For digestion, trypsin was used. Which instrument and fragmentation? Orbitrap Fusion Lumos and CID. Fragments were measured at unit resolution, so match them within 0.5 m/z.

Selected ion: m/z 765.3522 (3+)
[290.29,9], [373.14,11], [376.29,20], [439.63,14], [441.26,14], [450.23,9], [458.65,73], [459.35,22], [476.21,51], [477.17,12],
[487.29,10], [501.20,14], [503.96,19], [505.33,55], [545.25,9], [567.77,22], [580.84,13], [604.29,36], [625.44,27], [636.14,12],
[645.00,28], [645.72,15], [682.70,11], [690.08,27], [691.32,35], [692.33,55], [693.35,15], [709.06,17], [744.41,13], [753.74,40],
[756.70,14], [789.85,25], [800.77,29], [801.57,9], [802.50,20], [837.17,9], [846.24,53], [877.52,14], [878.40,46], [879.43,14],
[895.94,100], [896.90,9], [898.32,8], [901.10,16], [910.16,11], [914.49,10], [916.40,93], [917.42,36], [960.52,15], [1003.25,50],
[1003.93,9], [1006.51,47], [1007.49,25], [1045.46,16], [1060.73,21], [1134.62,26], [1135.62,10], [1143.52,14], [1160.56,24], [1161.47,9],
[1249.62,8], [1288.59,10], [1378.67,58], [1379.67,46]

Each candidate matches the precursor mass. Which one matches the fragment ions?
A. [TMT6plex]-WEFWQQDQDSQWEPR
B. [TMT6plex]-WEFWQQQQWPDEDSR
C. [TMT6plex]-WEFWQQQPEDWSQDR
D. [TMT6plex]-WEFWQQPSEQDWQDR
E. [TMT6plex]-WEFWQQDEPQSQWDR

E, namely [TMT6plex]-WEFWQQDEPQSQWDR. Matched b and y fragment ions: 16 for A, 11 for B, 14 for C, 13 for D and 20 for E.

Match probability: 0.99
Fragment annotation:
290.29 y2
476.21 y3
604.29 y4
691.32 y5
916.40 y7
458.65 y7^2+
1045.46 y8
1160.56 y9
580.84 y9^2+
1288.59 y10
645.00 y10^2+
709.06 y11^2+
545.25 b2
692.33 b3
878.40 b4
1006.51 b5
1134.62 b6
1249.62 b7
625.44 b7^2+
1378.67 b8
690.08 b8^2+
846.24 b11^2+
910.16 b12^2+
1003.25 b13^2+
1060.73 b14^2+
1143.52 y9-NH3
901.10 b12-H2O^2+
477.17 y3 M+1
693.35 b3 M+1
879.43 b4 M+1
917.42 y7 M+1
1007.49 b5 M+1
1135.62 b6 M+1
1161.47 y9 M+1
1379.67 b8 M+1